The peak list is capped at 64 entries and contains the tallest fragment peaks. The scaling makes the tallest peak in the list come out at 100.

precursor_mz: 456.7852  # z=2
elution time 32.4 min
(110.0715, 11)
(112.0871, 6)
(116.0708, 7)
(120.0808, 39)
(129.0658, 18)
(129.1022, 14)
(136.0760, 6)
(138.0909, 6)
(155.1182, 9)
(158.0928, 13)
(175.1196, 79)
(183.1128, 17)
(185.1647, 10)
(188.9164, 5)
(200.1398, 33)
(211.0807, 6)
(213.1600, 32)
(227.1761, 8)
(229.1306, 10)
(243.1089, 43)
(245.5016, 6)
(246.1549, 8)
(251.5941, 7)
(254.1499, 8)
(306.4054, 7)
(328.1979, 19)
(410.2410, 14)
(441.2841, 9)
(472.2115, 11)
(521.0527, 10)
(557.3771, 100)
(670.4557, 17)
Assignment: GANLVLVAR [98%]
PTMs: none; Calculated monoisotopic mass: 911.5553 Da; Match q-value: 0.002
Fragment annotation:
(110.0715, 11) (n/a)
(112.0871, 6) (imm R-NH3)
(116.0708, 7) (n/a)
(120.0808, 39) (n/a)
(129.0658, 18) (b2)
(129.1022, 14) (n/a)
(136.0760, 6) (n/a)
(138.0909, 6) (n/a)
(155.1182, 9) (n/a)
(158.0928, 13) (y1-NH3)
(175.1196, 79) (y1)
(183.1128, 17) (n/a)
(185.1647, 10) (internal-LV-CO)
(188.9164, 5) (n/a)
(200.1398, 33) (n/a)
(211.0807, 6) (n/a)
(213.1600, 32) (internal-LV)
(227.1761, 8) (n/a)
(229.1306, 10) (y2-NH3)
(243.1089, 43) (b3)
(245.5016, 6) (n/a)
(246.1549, 8) (y2)
(251.5941, 7) (n/a)
(254.1499, 8) (n/a)
(306.4054, 7) (n/a)
(328.1979, 19) (y3-NH3)
(410.2410, 14) (n/a)
(441.2841, 9) (y4-NH3)
(472.2115, 11) (n/a)
(521.0527, 10) (n/a)
(557.3771, 100) (y5)
(670.4557, 17) (y6)

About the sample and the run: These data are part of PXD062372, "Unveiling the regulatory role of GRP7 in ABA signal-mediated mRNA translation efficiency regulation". Sample from Arabidopsis thaliana. Anti-FLAG immunoprecipitation from three-day-old seedlings; elution in SDS buffer, Coomassie gel, in-gel DTT reduction, iodoacetamide alkylation, trypsin digestion, acetonitrile peptide extraction; nanoLC-MS/MS on Q Exactive. Conditions of this sample: material: seedlings, 3 days old; strain: Col-0; genotype: wild type (no FLAG tag); extract: anti-FLAG immunoprecipitate; method: in-gel digest, nanoLC-MS/MS Q Exactive. Digestion: trypsin. The technique used to fragment the peptides was HCD.